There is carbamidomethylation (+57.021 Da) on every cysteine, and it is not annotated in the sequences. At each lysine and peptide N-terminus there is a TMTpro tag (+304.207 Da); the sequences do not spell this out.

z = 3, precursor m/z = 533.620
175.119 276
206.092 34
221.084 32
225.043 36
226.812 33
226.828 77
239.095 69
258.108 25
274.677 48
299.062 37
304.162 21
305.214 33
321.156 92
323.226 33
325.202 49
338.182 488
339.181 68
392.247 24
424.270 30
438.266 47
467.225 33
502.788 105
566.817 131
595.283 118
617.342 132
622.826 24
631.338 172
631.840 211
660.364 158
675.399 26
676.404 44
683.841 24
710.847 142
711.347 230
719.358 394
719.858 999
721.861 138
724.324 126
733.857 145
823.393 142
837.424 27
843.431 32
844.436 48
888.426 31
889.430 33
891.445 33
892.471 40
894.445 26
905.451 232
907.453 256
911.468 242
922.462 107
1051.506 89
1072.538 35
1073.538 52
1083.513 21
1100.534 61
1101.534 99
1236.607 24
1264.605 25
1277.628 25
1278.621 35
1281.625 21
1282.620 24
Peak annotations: 175.12 = y1 +R; 338.18 = y2 +Y; 467.23 = y3 +E; 595.28 = y4 +Q; 724.32 = y5 +E; 823.39 = y6 +V; 922.46 = y7 +V; 1051.51 = y8 +E; 392.25 = b1 +S; 274.68 = b2^2 +R; 438.27 = b5^2 +EVV; 502.79 = b6^2 +E; 566.82 = b7^2 +Q; 631.34 = b8^2 +E; 321.16 = y2-17; 660.36 = b3-17; 622.83 = b8-17^2; 305.21 = cleaved tag; 631.84 = b8^2 M+1
Candidate: SREVVEQEYR, secure, 99%
Modifications: only the fixed ones | Monoisotopic mass: 1597.8385 Da | Backbone bonds with an ion: 9 of 9 | Order not fixed by the main ion series: none

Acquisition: enzyme=trypsin. The instrument was Orbitrap Fusion Lumos.